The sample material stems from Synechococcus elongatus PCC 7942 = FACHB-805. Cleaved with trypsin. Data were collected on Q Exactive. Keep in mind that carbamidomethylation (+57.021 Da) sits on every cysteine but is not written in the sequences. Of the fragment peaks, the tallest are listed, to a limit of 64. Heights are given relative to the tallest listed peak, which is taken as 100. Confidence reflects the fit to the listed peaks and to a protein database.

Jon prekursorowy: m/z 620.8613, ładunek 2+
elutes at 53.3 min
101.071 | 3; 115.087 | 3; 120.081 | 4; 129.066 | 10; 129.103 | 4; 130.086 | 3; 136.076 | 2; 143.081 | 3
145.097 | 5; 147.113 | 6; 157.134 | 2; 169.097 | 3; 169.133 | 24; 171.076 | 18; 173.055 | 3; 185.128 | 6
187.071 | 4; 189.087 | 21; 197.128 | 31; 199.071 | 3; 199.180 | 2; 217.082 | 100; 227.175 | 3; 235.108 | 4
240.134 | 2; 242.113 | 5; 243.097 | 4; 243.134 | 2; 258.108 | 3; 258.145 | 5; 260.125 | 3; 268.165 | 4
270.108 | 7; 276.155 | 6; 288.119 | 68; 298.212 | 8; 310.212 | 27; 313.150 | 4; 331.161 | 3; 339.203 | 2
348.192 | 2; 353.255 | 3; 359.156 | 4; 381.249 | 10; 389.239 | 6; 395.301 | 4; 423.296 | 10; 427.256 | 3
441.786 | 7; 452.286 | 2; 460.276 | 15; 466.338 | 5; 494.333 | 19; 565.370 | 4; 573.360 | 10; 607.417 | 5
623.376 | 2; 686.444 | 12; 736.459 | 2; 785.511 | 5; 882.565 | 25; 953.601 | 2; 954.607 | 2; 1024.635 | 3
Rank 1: TDAAPVIIALEK
Confidence: 99%
PTMs: none
Formula: C56H97N13O18
Calculated mass: 1239.7075 Da
Share of listed intensity explained: 85%
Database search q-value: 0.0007
Protein match: Nitrate/nitrite binding protein NrtA (nrtA, P38043)
Location: 66-77
Observed mass: 1239.708 Da
Order not fixed by the main ion series: T1-D2
What each peak is: 147.113 = y1 +K | 276.155 = y2 +E | 389.239 = y3 +L | 460.276 = y4 +A | 573.360 = y5 +I | 686.444 = y6 +I | 785.511 = y7 +V | 882.565 = y8 +P | 441.786 = y8 2+ | 953.601 = y9 +A | 1024.635 = y10 +A | 217.082 = b2 +TD | 288.119 = b3 +A | 359.156 = b4 +A | 129.103 = y1-H2O | 130.086 = y1-NH3 | 258.145 = y2-H2O | 199.071 = b2-H2O | 270.108 = b3-H2O | 189.087 = a2 | 260.125 = a3 | 331.161 = a4 | 115.087 = AA-CO internal | 143.081 = AA internal | 157.134 = IA-CO internal | 169.097 = AP internal | 169.133 = PV-CO internal | 185.128 = IA internal | 187.071 = DA internal | 197.128 = PV internal | 199.180 = II-CO internal | 227.175 = II internal | 240.134 = AAP internal | 243.134 = LE internal | 258.108 = DAA internal | 268.165 = APV internal | 298.212 = IIA internal | 310.212 = PVI internal | 339.203 = AAPV internal | 381.249 = APVI internal | 423.296 = PVII internal | 427.256 = IALE internal | 494.333 = PVIIA internal | 607.417 = PVIIAL internal | 954.607 = y9 isotope